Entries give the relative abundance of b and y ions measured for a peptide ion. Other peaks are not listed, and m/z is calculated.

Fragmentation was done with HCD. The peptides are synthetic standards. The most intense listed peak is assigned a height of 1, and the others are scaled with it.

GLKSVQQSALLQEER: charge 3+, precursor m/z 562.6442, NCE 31
[171.113,0.08] (b2)
[175.119,0.19] (y1)
[304.162,0.14] (y2)
[307.187,0.06] (b6(2+))
[337.677,0.12] (y5(2+))
[371.216,0.03] (b7(2+))
[394.219,0.03] (y6(2+))
[414.732,0.08] (b8(2+))
[433.204,0.29] (y3)
[450.251,0.07] (b9(2+))
[485.308,0.05] (b5)
[561.263,0.84] (y4)
[613.367,0.22] (b6)
[674.347,1.00] (y5)
[741.425,0.08] (b7)
[758.410,0.03] (y13(2+))
[787.431,0.68] (y6)
[828.457,0.05] (b8)
[858.468,0.34] (y7)
[899.495,0.26] (b9)
[945.500,0.21] (y8)
[1012.579,0.16] (b10)
[1073.559,0.03] (y9)

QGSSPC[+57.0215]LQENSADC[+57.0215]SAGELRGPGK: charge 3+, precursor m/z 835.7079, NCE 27
[186.087,0.12] (b2)
[273.119,0.11] (b3)
[301.187,0.02] (y3)
[314.200,0.04] (y6(2+))
[358.208,0.07] (y4)
[360.151,0.14] (b4)
[407.233,0.05] (y8(2+))
[442.751,0.05] (y9(2+))
[457.204,0.09] (b5)
[486.267,0.05] (y10(2+))
[514.310,0.05] (y5)
[566.282,0.16] (y11(2+))
[617.235,0.02] (b6)
[623.796,0.07] (y12(2+))
[627.394,0.07] (y6)
[659.314,0.07] (y13(2+))
[702.830,0.11] (y14(2+))
[730.319,0.04] (b7)
[756.436,0.02] (y7)
[759.852,0.19] (y15(2+))
[813.458,0.14] (y8)
[824.373,0.65] (y16(2+))
[858.377,0.04] (b8)
[884.495,0.11] (y9)
[888.402,0.51] (y17(2+))
[944.945,0.33] (y18(2+))
[971.527,0.09] (y10)
[1024.960,0.16] (y19(2+))
[1073.486,1.00] (y20(2+))
[1117.002,0.19] (y21(2+))
[1131.557,0.09] (y11)
[1160.518,0.14] (y22(2+))
[1180.005,0.02] (b23(2+))
[1189.029,0.11] (y23(2+))
[1246.584,0.04] (y12)
[1317.622,0.02] (y13)
[1404.654,0.02] (y14)

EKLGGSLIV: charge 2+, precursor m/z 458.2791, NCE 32
[118.086,1.00] (y1)
[231.170,0.47] (y2)
[258.145,0.17] (b2)
[371.229,0.28] (b3)
[428.250,0.39] (b4)
[485.272,0.04] (b5)
[572.304,0.27] (b6)
[685.388,0.91] (b7)
[798.472,0.18] (b8)

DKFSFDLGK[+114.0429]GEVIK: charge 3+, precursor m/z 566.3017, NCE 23
[147.113,0.33] (y1)
[244.129,0.25] (b2)
[260.197,0.16] (y2)
[359.265,0.09] (y3)
[370.666,0.09] (b6(2+))
[391.198,0.13] (b3)
[394.237,0.20] (y6(2+))
[422.748,0.46] (y7(2+))
[455.719,0.03] (b8(2+))
[478.230,0.06] (b4)
[479.290,0.79] (y8(2+))
[488.308,0.04] (y4)
[536.803,0.10] (y9(2+))
[545.329,0.73] (y5)
[576.788,0.30] (b9(2+))
[605.299,0.04] (b10(2+))
[610.338,0.14] (y10(2+))
[625.298,0.13] (b5)
[653.854,0.27] (y11(2+))
[669.820,0.11] (b11(2+))
[719.354,0.21] (b12(2+))
[727.388,1.00] (y12(2+))
[740.325,0.80] (b6)
[775.896,0.24] (b13(2+))
[787.467,0.15] (y6)
[791.435,0.03] (y13(2+))
[844.489,0.55] (y7)
[853.409,0.28] (b7)
[910.430,0.11] (b8)
[957.573,0.05] (y8)
[1072.600,0.03] (y9)

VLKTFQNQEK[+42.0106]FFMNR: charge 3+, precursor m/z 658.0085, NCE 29
[175.119,0.12] (y1)
[213.160,0.17] (b2)
[284.139,0.01] (y4(2+))
[289.162,0.16] (y2)
[341.255,0.03] (b3)
[357.673,0.02] (y5(2+))
[416.240,0.04] (b7(2+))
[420.202,0.35] (y3)
[442.302,0.05] (b4)
[442.726,0.06] (y6(2+))
[480.269,0.04] (b8(2+))
[544.790,0.02] (b9(2+))
[567.271,0.67] (y4)
[589.371,0.04] (b5)
[629.843,0.04] (b10(2+))
[714.339,1.00] (y5)
[717.429,0.12] (b6)
[831.472,0.06] (b7)
[880.433,0.27] (y13(2+))
[884.445,0.50] (y6)
[936.975,0.07] (y14(2+))
[959.531,0.04] (b8)
[1013.487,0.31] (y7)
[1088.573,0.12] (b9)
[1141.546,0.04] (y8)
[1255.589,0.05] (y9)
[1258.679,0.02] (b10)

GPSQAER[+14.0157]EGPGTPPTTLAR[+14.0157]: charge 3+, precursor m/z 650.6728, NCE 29
[155.081,0.08] (b2)
[189.135,0.02] (y1)
[242.114,0.04] (b3)
[336.706,0.08] (y6(2+))
[370.172,0.03] (b4)
[385.232,1.00] (y7(2+))
[435.756,0.02] (y8(2+))
[441.209,0.01] (b5)
[463.720,0.02] (b9(2+))
[474.303,0.02] (y4)
[512.246,0.02] (b10(2+))
[512.793,0.03] (y10(2+))
[540.757,0.04] (b11(2+))
[575.351,0.04] (y5)
[591.281,0.12] (b12(2+))
[639.807,0.03] (b13(2+))
[672.404,0.28] (y6)
[690.883,0.04] (y13(2+))
[740.369,0.01] (b7)
[755.405,0.11] (y14(2+))
[769.457,0.47] (y7)
[790.923,0.22] (y15(2+))
[854.952,0.09] (y16(2+))
[869.411,0.03] (b8)
[870.504,0.02] (y8)
[898.469,0.20] (y17(2+))
[926.433,0.07] (b9)
[927.526,0.02] (y9)
[1024.579,0.01] (y10)
[1080.507,0.02] (b11)
[1181.555,0.18] (b12)

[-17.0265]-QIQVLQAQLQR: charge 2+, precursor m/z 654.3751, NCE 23
[175.119,0.14] (y1)
[225.123,0.04] (b2)
[303.178,0.18] (y2)
[353.182,0.95] (b3)
[372.212,0.01] (y6(2+))
[416.262,0.20] (y3)
[428.754,0.03] (y7(2+))
[452.250,1.00] (b4)
[478.288,0.04] (y8(2+))
[542.317,0.07] (y9(2+))
[544.320,0.25] (y4)
[565.334,0.41] (b5)
[615.357,0.55] (y5)
[693.393,0.06] (b6)
[743.416,0.76] (y6)
[764.430,0.17] (b7)
[856.500,0.61] (y7)
[892.489,0.02] (b8)
[955.568,0.14] (y8)
[1005.573,0.06] (b9)

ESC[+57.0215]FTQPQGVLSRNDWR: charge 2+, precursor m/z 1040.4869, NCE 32
[175.119,0.11] (y1)
[361.198,1.00] (y2)
[377.113,0.04] (b3)
[476.225,0.01] (y3)
[524.181,0.02] (b4)
[590.268,0.02] (y4)
[625.229,0.02] (b5)
[664.347,0.05] (y11(2+))
[728.376,0.03] (y12(2+))
[753.287,0.02] (b6)
[778.900,0.02] (y13(2+))
[852.434,0.02] (y14(2+))
[932.450,0.02] (y15(2+))
[946.485,0.02] (y7)
[975.966,0.11] (y16(2+))
[1102.575,0.02] (y9)
[1327.687,0.04] (y11)
[1719.776,0.45] (b15)
[1905.855,0.02] (b16)